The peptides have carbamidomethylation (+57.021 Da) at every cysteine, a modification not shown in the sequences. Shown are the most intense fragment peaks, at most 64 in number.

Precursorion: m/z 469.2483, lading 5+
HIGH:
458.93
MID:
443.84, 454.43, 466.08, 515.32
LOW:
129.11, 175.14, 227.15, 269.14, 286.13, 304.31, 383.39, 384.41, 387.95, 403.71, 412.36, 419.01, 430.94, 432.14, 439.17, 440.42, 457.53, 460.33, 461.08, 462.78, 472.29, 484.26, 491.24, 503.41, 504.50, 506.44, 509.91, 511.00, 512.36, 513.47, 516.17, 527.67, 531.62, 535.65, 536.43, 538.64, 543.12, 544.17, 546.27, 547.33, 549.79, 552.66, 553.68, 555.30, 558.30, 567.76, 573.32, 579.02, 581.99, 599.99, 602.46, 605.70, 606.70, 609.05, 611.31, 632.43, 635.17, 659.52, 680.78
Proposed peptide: ERPEPAERPARPERPAAQER
ID confidence: 99%
Mods: none; Molecular formula: C97H160N36O32; Theoretical neutral mass: 2341.1999 Da; Mass error: +2.2 ppm; Bond coverage: 8 of 19; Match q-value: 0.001; Order not shown by the fragments: E1-P3, P5-A10, P12-A16
Interpreted peaks: 466.08 prec-H2O^5; 512.36 b4+; 527.67 y9++; 611.31 y16+++; 605.70 y10++; 432.14 y3+; 503.41 y4+; 513.47 b4+ iso1; 175.14 y1+; 304.31 y2+; 383.39 b3+

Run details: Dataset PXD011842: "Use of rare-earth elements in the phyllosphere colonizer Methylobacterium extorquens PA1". Derived from Methylorubrum extorquens PA1. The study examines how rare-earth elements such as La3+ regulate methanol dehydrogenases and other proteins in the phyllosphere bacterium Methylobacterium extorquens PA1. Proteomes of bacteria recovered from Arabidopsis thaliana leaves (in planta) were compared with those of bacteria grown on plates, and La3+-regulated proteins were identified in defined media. Conditions of this sample: strain: PA1; material: bacterial cells. The peptides result from digestion with trypsin. Acquisition details: instrument Orbitrap Fusion, fragmentation HCD. The fragment scans are low resolution (about ±0.5 m/z).